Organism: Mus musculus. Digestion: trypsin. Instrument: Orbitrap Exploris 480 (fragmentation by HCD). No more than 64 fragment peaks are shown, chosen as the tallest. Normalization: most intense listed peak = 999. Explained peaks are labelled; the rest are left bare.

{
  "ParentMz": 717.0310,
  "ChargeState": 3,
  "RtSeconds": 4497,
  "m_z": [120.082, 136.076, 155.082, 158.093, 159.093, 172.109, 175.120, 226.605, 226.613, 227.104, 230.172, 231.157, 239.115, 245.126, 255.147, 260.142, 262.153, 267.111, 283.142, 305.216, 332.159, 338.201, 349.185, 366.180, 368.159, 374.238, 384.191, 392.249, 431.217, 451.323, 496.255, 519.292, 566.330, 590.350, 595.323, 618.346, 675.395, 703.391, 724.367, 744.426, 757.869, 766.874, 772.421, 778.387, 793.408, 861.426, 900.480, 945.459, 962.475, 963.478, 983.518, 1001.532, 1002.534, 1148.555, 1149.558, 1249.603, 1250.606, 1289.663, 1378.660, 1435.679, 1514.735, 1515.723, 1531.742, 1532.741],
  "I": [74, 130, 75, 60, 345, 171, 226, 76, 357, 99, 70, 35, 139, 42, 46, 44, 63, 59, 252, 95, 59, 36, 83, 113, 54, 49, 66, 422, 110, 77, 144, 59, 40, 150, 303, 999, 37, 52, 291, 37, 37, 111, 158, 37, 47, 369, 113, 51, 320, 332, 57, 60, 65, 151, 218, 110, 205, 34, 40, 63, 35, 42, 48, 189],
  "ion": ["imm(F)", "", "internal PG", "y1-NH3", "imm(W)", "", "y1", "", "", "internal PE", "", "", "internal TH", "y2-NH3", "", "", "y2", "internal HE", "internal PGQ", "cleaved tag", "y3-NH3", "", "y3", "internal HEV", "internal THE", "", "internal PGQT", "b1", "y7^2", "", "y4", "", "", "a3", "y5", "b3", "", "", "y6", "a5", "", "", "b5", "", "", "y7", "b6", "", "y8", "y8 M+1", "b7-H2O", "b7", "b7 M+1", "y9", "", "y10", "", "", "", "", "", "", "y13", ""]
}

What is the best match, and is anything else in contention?
(+304.21)-SPEPGQTWTHEVFSSR
Reliability: very high, 99%
Also possible: nothing close

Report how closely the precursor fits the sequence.
A theoretical m/z of 717.0260 puts the error at +7.0 ppm.

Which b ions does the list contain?
b1, b3, b5, b6 and b7.

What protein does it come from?
AHNAK nucleoprotein (Ahnak, E9Q616), residues 94 to 109.